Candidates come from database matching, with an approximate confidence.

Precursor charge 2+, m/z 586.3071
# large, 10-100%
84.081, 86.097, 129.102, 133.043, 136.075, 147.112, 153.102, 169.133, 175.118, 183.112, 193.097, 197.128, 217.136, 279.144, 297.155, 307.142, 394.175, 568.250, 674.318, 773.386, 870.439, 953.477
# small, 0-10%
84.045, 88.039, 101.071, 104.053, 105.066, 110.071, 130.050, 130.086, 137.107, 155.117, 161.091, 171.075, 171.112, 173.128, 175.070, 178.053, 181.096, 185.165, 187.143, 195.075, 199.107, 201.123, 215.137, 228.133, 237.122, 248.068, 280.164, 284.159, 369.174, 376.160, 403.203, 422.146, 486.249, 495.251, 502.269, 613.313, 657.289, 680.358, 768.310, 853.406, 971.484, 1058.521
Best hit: ISTPVD(cam)VNNR
Probability correct: 75%
Observed mass: 1170.600 Da
Peak assignments: y7 870.439, immonium L/I 86.097, y5 674.318, y6 773.386, PV-CO internal 169.133, y8-H2O 953.477, b2-H2O 183.112, y1 175.118, PV internal 197.128, y9 1058.521, b2 201.123, b3-H2O 284.159, y4 502.269, TP-CO internal 171.112, a2 173.128, TP-H2O internal 181.096, y3 403.203, y8 971.484, PVD(cam) internal 369.174, y8^2+ 486.249, y5-NH3 657.289, TP internal 199.107, y7-NH3 853.406

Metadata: Taxonomy: Mus musculus. Sample details: material: testis; genotype: wild type; extract: PDCD5 immunoprecipitate. Peptides were produced with trypsin as the protease. Acquisition was done on Q Exactive Plus. The peak lists were processed by MaxQuant, which moves fragments of known charge to their 1+ m/z.